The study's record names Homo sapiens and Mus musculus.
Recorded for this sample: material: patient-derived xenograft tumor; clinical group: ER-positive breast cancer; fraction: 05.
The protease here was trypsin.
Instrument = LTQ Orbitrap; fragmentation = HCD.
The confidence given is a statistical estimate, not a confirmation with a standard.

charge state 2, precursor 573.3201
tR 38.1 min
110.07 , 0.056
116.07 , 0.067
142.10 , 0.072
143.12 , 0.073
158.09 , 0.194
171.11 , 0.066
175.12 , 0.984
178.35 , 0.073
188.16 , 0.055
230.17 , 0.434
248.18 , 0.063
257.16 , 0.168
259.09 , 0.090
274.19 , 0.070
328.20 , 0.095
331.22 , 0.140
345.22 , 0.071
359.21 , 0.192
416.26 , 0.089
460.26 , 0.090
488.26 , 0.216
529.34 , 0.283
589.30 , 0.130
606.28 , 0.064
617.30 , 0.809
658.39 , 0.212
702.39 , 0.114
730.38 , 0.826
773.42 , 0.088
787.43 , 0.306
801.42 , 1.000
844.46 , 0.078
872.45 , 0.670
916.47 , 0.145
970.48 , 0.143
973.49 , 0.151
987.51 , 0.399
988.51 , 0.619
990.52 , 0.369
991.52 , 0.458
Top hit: (+229.16)-EEELAAVR
Reliability: confident, 99%
Modifications: a TMT 6/10/11-plex tag on the N-terminus
Calculated mass: 1144.6291 Da
Precursor mass error: -3.0 ppm
Share of listed intensity explained: 73%
Cleavages seen: 7 of 7
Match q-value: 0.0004
Measured neutral mass: 1144.626 Da
Ions assigned: 143.12: int(AV-CO); 158.09: y1-NH3; 171.11: int(AV); 175.12: y1; 230.17: intact tag; 257.16: y2-NH3; 259.09: int(EE); 274.19: y2; 328.20: y3-NH3; 331.22: a1; 345.22: y3; 359.21: b1; 416.26: y4; 460.26: a2; 488.26: b2; 529.34: y5; 589.30: a3; 617.30: b3; 658.39: y6; 702.39: a4; 730.38: b4; 773.42: a5; 787.43: y7; 801.42: b5; 844.46: a6; 872.45: b6